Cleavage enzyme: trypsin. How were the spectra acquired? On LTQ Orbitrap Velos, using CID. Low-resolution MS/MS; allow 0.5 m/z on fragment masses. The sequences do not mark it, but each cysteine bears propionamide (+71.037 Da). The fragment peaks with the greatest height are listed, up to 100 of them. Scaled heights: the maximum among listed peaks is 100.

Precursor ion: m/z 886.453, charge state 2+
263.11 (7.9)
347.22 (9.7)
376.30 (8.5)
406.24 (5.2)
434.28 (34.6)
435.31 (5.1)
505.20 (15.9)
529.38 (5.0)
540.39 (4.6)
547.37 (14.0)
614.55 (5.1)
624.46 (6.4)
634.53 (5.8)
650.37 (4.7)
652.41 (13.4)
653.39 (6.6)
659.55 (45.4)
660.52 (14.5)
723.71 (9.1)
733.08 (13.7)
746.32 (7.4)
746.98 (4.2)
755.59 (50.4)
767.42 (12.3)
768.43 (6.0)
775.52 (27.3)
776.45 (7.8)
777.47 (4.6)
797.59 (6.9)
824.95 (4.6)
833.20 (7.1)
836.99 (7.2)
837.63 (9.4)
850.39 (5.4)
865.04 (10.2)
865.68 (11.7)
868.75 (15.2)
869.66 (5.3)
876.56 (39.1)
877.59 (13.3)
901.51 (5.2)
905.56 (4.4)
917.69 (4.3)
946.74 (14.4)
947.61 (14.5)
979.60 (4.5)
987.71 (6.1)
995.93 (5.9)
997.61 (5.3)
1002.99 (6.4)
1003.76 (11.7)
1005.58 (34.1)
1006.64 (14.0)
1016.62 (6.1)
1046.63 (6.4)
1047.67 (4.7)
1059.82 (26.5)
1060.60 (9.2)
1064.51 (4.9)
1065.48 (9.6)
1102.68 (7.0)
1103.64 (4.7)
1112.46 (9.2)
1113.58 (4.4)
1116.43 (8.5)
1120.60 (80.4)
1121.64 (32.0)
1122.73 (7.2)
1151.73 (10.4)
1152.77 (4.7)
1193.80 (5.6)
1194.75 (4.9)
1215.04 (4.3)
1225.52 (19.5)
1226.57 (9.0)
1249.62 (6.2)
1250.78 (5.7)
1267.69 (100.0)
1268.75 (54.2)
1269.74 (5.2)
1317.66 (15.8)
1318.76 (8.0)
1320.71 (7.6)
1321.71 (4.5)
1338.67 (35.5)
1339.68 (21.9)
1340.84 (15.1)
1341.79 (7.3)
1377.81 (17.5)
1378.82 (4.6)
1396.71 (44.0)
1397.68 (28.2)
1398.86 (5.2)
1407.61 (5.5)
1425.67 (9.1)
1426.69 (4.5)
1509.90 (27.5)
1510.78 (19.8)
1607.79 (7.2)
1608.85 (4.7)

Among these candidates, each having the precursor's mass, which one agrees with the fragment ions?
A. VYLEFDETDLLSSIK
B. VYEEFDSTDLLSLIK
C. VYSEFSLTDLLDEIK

The answer is A, VYLEFDETDLLSSIK. How many b and y ions match? 24 for A, 4 for B and 7 for C.

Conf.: 99%
Assigned peaks: 263.11 b2, 347.22 y3, 376.30 b3, 434.28 y4, 435.31 y4 M+1, 505.20 b4, 529.38 y5-H2O, 547.37 y5, 624.46 a5, 652.41 b5, 653.39 b5 M+1, 755.59 y13++, 767.42 b6, 768.43 b6 M+1, 775.52 y7, 776.45 y7 M+1, 836.99 y14++, 876.56 y8, 979.60 b8-H2O, 997.61 b8, 1005.58 y9, 1006.64 y9 M+1, 1102.68 y10-H2O, 1112.46 b9, 1113.58 b9 M+1, 1120.60 y10, 1121.64 y10 M+1, 1225.52 b10, 1226.57 b10 M+1, 1249.62 y11-H2O, 1250.78 y11-H2O M+1, 1267.69 y11, 1268.75 y11 M+1, 1320.71 b11-H2O, 1321.71 b11-H2O M+1, 1338.67 b11, 1339.68 b11 M+1, 1396.71 y12, 1397.68 y12 M+1, 1407.61 b12-H2O, 1425.67 b12, 1426.69 b12 M+1, 1509.90 y13, 1510.78 y13 M+1, 1607.79 b14-H2O, 1608.85 b14-H2O M+1